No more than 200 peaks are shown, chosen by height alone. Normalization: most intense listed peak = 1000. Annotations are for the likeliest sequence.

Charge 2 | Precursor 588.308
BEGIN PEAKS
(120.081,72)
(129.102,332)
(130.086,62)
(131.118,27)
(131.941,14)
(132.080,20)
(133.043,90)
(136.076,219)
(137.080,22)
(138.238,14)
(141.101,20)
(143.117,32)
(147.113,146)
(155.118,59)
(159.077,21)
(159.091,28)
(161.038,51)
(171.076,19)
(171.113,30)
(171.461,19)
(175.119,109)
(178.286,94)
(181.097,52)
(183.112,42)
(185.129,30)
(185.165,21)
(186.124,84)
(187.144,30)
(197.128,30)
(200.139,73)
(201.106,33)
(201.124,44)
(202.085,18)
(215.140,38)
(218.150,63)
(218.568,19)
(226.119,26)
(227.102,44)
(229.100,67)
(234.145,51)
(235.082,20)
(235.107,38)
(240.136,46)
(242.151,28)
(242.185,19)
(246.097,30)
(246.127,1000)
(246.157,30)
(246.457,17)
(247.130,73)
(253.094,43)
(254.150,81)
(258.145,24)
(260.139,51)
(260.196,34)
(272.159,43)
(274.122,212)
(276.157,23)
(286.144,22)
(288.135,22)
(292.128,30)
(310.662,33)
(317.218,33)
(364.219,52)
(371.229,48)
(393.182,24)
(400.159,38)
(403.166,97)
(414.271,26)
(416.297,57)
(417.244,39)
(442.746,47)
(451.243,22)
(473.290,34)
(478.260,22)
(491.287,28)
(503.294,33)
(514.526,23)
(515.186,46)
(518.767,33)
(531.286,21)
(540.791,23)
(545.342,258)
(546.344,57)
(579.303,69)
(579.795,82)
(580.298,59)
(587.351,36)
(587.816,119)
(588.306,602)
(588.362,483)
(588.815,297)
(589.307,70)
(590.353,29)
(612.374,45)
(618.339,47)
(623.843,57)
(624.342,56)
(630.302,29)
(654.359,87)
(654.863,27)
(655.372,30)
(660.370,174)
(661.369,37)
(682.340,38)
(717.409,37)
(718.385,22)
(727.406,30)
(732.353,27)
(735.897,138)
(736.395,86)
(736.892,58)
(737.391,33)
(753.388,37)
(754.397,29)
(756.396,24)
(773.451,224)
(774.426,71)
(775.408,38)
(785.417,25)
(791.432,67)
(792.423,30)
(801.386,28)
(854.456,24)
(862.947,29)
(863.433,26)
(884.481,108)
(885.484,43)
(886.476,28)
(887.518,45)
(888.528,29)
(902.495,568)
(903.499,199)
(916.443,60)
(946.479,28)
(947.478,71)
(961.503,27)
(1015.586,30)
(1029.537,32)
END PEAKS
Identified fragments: 129.102 -> y1-H2O | 130.086 -> y1-NH3 | 133.043 -> a1 | 147.113 -> y1 | 242.185 -> y2-H2O | 246.127 -> a2 | 247.130 -> a2 isotope | 260.196 -> y2 | 274.122 -> b2 | 403.166 -> b3 | 416.297 -> y3 | 442.746 -> y7-H2O++ | 545.342 -> y4 | 546.344 -> y4 isotope | 579.303 -> precursor-H2O++ | 579.795 -> precursor-NH3++ | 580.298 -> precursor-NH3++ isotope | 588.306 -> precursor++ | 660.370 -> y5 | 661.369 -> y5 isotope | 773.451 -> y6 | 884.481 -> y7-H2O | 885.484 -> y7-H2O isotope | 902.495 -> y7 | 903.499 -> y7 isotope | 1015.586 -> y8
Best match: C[Carbamidomethyl]IELDERLK [99%]
Modified residues: carbamidomethylation on C1
Elemental formula: C49H86N14O17S
Theoretical neutral mass: 1174.6016 Da
Protein match: COP9 signalosome complex subunit 3 (Cops3, O88543)
Protein's organism: Mus musculus

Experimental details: Species: Mus musculus. Digestion enzyme: trypsin. The mass spectrometer used was LTQ Orbitrap Elite, with HCD as the fragmentation method.